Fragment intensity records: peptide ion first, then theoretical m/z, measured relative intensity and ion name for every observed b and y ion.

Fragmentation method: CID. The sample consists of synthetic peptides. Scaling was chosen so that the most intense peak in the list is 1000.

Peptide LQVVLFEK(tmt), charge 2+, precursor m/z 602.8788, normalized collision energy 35
- 242.150 234 [b2]
- 341.218 260 [b3]
- 376.276 403 [y1]
- 440.287 208 [b4]
- 482.307 78 [y6(2+)]
- 505.318 624 [y2]
- 546.337 792 [y7(2+)]
- 553.371 416 [b5]
- 652.387 1000 [y3]
- 700.439 247 [b6]
- 765.471 624 [y4]
- 829.482 182 [b7]
- 864.539 364 [y5]
- 963.608 480 [y6]

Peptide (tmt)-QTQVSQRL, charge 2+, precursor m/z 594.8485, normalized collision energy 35
- 288.203 30 [y2]
- 358.229 270 [b1]
- 365.714 10 [y6(2+)]
- 416.262 80 [y3]
- 459.276 130 [b2]
- 503.294 160 [y4]
- 529.301 1000 [b7(2+)]
- 587.335 710 [b3]
- 602.362 60 [y5]
- 686.403 550 [b4]
- 730.421 130 [y6]
- 773.435 230 [b5]
- 831.468 430 [y7]
- 901.494 180 [b6]

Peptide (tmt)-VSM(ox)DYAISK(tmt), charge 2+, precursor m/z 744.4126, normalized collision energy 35
- 329.239 220 [b1]
- 376.276 130 [y1]
- 416.271 80 [b2]
- 463.308 370 [y2]
- 563.306 40 [b3]
- 576.392 180 [y3]
- 580.297 10 [y8(2+)]
- 647.429 150 [y4]
- 678.333 570 [b4]
- 810.492 1000 [y5]
- 841.396 80 [b5]
- 912.433 120 [b6]
- 925.519 100 [y6]
- 1025.517 210 [b7]
- 1072.555 40 [y7]
- 1112.550 70 [b8]
- 1159.587 260 [y8]

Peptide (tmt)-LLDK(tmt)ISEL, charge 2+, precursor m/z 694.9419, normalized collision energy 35
- 343.254 160 [b1]
- 456.338 100 [b2]
- 464.815 230 [b4(2+)]
- 521.357 290 [b5(2+)]
- 564.873 240 [b6(2+)]
- 571.365 740 [b3]
- 629.395 1000 [b7(2+)]
- 818.518 690 [y5]
- 928.623 10 [b4]
- 933.545 160 [y6]
- 1041.707 10 [b5]
- 1046.630 220 [y7]

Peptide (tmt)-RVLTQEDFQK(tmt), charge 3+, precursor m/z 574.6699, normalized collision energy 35
- 193.639 10 [b1(2+)]
- 243.174 10 [b2(2+)]
- 299.716 20 [b3(2+)]
- 326.205 20 [y3(2+)]
- 350.239 20 [b4(2+)]
- 376.276 320 [y1]
- 386.271 20 [b1]
- 414.269 70 [b5(2+)]
- 478.790 150 [b6(2+)]
- 485.340 10 [b2]
- 504.334 220 [y2]
- 512.269 10 [y6(2+)]
- 536.303 1000 [b7(2+)]
- 562.793 70 [y7(2+)]
- 598.424 20 [b3]
- 609.838 150 [b8(2+)]
- 619.335 10 [y8(2+)]
- 651.403 510 [y3]
- 673.867 200 [b9(2+)]
- 699.471 20 [b4]
- 766.430 140 [y4]
- 827.530 20 [b5]
- 895.472 50 [y5]
- 956.573 20 [b6]
- 1071.600 40 [b7]
- 1218.668 10 [b8]
- 1346.727 10 [b9]

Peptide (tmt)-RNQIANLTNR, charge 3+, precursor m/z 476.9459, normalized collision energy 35
- 175.119 192 [y1]
- 193.639 82 [b1(2+)]
- 195.608 14 [y3(2+)]
- 250.661 192 [b2(2+)]
- 252.150 27 [y4(2+)]
- 289.162 55 [y2]
- 314.690 288 [b3(2+)]
- 344.690 55 [y6(2+)]
- 371.232 192 [b4(2+)]
- 386.271 41 [b1]
- 390.210 288 [y3]
- 401.233 14 [y7(2+)]
- 406.751 343 [b5(2+)]
- 463.772 822 [b6(2+)]
- 465.262 425 [y8(2+)]
- 500.314 137 [b2]
- 503.294 233 [y4]
- 520.314 356 [b7(2+)]
- 522.283 27 [y9(2+)]
- 570.838 356 [b8(2+)]
- 617.337 521 [y5]
- 627.859 575 [b9(2+)]
- 628.373 1000 [b3]
- 688.374 630 [y6]
- 741.457 27 [b4]
- 801.458 96 [y7]
- 812.494 41 [b5]
- 926.537 27 [b6]
- 929.516 41 [y8]
- 1043.559 27 [y9]

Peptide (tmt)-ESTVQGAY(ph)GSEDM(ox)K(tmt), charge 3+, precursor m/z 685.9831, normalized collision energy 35
- 262.159 90 [y2(2+)]
- 319.673 60 [y3(2+)]
- 359.213 100 [b1]
- 376.276 800 [y1]
- 384.194 50 [y4(2+)]
- 427.710 110 [y5(2+)]
- 446.245 70 [b2]
- 456.221 320 [y6(2+)]
- 523.311 300 [y2]
- 547.292 60 [b3]
- 577.736 260 [y7(2+)]
- 613.254 250 [y8(2+)]
- 638.338 1000 [y3]
- 641.765 710 [y9(2+)]
- 646.361 980 [b4]
- 705.794 240 [y10(2+)]
- 755.328 60 [y11(2+)]
- 767.381 260 [y4]
- 774.419 640 [b5]
- 805.852 50 [y12(2+)]
- 831.441 260 [b6]
- 849.368 100 [y13(2+)]
- 854.413 130 [y5]
- 902.478 540 [b7]
- 911.434 370 [y6]
- 1145.508 380 [b8]
- 1154.464 110 [y7]
- 1202.529 80 [b9]
- 1225.501 20 [y8]
- 1282.522 10 [y9]
- 1289.561 20 [b10]
- 1418.604 30 [b11]

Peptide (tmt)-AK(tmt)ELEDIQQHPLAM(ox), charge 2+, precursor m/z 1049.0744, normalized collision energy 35
- 447.227 190 [y4]
- 584.286 50 [y5]
- 629.376 10 [b7(2+)]
- 658.465 20 [b2]
- 693.406 20 [b8(2+)]
- 712.345 10 [y6]
- 757.435 220 [b9(2+)]
- 787.508 40 [b3]
- 825.964 730 [b10(2+)]
- 840.403 30 [y7]
- 874.491 80 [b11(2+)]
- 898.974 20 [y13(2+)]
- 900.592 20 [b4]
- 931.033 230 [b12(2+)]
- 953.487 180 [y8]
- 966.551 1000 [b13(2+)]
- 1029.635 80 [b5]
- 1068.514 30 [y9]
- 1144.661 370 [b6]
- 1257.745 90 [b7]
- 1310.641 20 [y11]
- 1385.804 130 [b8]
- 1439.683 10 [y12]
- 1513.863 220 [b9]
- 1650.922 460 [b10]

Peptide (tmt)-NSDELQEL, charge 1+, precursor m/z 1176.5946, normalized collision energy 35
- 344.213 20 [b1]
- 431.245 40 [b2]
- 546.272 520 [b3]
- 675.315 470 [b4]
- 788.399 450 [b5]
- 916.457 780 [b6]
- 1045.500 1000 [b7]